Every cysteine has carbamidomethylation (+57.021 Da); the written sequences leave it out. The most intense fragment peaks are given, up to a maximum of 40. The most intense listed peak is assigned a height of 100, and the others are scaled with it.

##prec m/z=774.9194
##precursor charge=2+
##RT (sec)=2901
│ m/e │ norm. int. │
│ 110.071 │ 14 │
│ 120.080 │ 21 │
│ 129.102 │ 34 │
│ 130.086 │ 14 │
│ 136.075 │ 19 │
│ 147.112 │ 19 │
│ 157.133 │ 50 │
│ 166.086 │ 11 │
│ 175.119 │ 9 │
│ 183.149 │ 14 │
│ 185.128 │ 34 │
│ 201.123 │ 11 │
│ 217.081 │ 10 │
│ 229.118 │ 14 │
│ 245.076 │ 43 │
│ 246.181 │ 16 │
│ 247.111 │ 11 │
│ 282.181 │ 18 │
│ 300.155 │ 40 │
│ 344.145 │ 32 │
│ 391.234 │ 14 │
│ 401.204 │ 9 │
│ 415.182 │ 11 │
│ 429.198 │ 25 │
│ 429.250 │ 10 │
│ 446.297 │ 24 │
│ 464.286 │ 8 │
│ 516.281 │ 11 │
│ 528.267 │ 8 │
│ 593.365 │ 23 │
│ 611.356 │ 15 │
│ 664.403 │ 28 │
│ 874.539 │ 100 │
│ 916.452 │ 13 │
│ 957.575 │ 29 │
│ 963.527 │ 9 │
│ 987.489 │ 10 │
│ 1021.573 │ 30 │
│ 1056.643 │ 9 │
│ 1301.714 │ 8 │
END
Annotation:
- imm F, 120.08
- y1-H2O, 129.10
- y1-NH3, 130.09
- y1, 147.11
- a2, 157.13
- b2, 185.13
- internal SI, 201.12
- internal DE-CO, 217.08
- internal LD, 229.12
- internal DE, 245.08
- y2, 246.18
- internal VM[Oxidation], 247.11
- internal PIA, 282.18
- b3, 300.16
- internal DEV, 344.15
- a4, 401.20
- b4, 429.20
- internal PIAF, 429.25
- y4, 446.30
- internal PIAFS, 516.28
- b5, 528.27
- y5, 593.37
- y6, 664.40
- y8, 874.54
- y9-CH4SO, 957.58
- y9, 1021.57
- y10-CH4SO, 1056.64
Sequences that fit:
1. ALDEVM[Oxidation]PIAFSIVK	confident, 99%
Molecular formula: C71H117N15O21S
Monoisotopic mass: 1547.8269 Da
Share of listed intensity explained: 81%
Cleavages seen: 10 of 13
Protein match: Protein translocase subunit SecA (secA, A0A0T7APW0)
Location: 102-115
Precursor neutral mass: 1547.824 Da

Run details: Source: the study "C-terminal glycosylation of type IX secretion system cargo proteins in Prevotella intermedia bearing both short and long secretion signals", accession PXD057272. Organism of origin: Prevotella intermedia ATCC 25611 = DSM 20706. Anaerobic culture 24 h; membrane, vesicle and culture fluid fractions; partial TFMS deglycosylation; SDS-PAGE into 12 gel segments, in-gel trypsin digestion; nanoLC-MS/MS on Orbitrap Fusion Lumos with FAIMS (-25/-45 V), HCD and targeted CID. Experimental condition: strain: ATCC 25611; medium: brain-heart infusion and tryptic soy broth with hemin, vitamin K and cysteine; time: 24 h growth. Peptides were generated by digestion with trypsin. MS instrument: Orbitrap Fusion Lumos.